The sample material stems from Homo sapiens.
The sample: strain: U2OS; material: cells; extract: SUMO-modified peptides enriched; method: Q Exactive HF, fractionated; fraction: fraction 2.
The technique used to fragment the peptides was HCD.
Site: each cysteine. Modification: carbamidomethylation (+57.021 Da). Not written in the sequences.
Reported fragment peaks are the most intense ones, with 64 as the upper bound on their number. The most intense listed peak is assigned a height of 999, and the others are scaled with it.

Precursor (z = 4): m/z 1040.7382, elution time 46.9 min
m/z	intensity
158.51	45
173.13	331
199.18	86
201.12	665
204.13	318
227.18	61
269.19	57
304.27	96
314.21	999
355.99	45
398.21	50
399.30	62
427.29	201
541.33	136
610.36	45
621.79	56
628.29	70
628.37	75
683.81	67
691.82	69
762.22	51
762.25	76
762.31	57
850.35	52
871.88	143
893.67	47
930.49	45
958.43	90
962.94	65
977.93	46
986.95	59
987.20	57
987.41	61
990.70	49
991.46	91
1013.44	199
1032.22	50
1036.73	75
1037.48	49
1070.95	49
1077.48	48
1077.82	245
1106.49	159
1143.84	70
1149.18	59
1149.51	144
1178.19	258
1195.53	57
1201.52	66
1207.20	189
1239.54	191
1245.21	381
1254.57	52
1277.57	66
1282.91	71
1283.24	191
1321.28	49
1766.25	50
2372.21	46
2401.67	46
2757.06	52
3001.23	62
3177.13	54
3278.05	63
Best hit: SLLLNSSQSSTSEETVLRSDAPDSTGDQPGLHQDNSSN[Deamidated]GK
Match confidence: 0.75
Alternatives: SLLLNSSQSSTSEETVLRSDAPDSTGDQPGLHQDN[Deamidated]SSNGK (confidence 0.10); SLLLNSSQSSTSEETVLRSDAPDSTGDQPGLHQ[Deamidated]DNSSNGK (confidence 0.05)
The site of the modification is ambiguous.
Protein match: Transcription intermediary factor 1-alpha (TRIM24, O15164); Organism: Homo sapiens; Measured neutral mass: 4158.924 Da
Ions assigned (top candidate): 314.21 is b3; 201.12 is b2; 1245.21 is y36^3; 173.13 is a2; 204.13 is y2; 1178.19 is y34^3; 427.29 is b4; 1013.44 is y20^2; 1283.24 is y37^3 M+1; 1207.20 is y35^3; 1106.49 is y32^3; 1149.51 is y33^3 M+1; 871.88 is y17^2; 541.33 is b5; 199.18 is int. LL-CO; 628.37 is b6; 1282.91 is y37^3; 691.82 is y13^2; 399.30 is a4; 987.41 is y9; 227.18 is int. LL; 1149.18 is y33^3; 1254.57 is y12; 850.35 is y8; 990.70 is y38^4; 1070.95 is y21^2; 1077.48 is y31^3; 977.93 is y19^2; 610.36 is b6-H2O; 930.49 is b9